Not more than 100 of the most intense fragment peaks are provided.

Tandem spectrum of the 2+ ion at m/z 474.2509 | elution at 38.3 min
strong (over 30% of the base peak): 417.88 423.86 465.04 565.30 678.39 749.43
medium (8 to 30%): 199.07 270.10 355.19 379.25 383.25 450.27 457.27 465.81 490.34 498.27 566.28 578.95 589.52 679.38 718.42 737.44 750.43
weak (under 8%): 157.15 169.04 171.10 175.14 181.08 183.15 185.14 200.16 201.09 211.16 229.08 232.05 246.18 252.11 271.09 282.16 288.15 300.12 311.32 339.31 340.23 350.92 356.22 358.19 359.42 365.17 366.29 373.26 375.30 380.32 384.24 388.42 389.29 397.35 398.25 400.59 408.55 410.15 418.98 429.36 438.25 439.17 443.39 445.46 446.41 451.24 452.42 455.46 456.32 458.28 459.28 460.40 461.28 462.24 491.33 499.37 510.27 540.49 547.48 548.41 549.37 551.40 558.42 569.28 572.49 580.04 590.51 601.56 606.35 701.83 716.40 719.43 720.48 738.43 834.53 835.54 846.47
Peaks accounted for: {"423.86": "y8²⁺", "565.30": "y5", "749.43": "y7", "465.04": "parent-H2O²⁺", "678.39": "y6", "450.27": "y4", "270.10": "b3", "566.28": "y5 13C", "750.43": "y7 13C", "383.25": "b4", "199.07": "b2", "498.27": "b5", "679.38": "y6 13C", "379.25": "y3", "451.24": "y4 13C", "171.10": "a2", "252.11": "b3-H2O", "365.17": "b4-H2O", "846.47": "y8", "569.28": "b6", "157.15": "y1-H2O", "384.24": "b4 13C", "499.37": "b5 13C"}
Suggested sequence: TPALDAFGR [99%]
Mods: none | Chemical formula: C42H66N12O13 | Precursor mass error: +0.0 ppm | Intensity explained: 56% | Bond coverage: 6 of 8 | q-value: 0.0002

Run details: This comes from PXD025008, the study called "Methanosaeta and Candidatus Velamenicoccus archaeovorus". The sample: run type: fraction series; organism: Methanosaeta and Candidatus Velamenicoccus archaeovorus (enrichment culture); material: cells; medium: methanogenic medium with limonene as carbon source; extract: 10 000 S pellet (10kS cells); fraction: gel slice 04. Protease for the digest: trypsin. Spectra from LTQ Orbitrap Velos, fragmentation method CID. The fragment scans are low resolution (about ±0.5 m/z).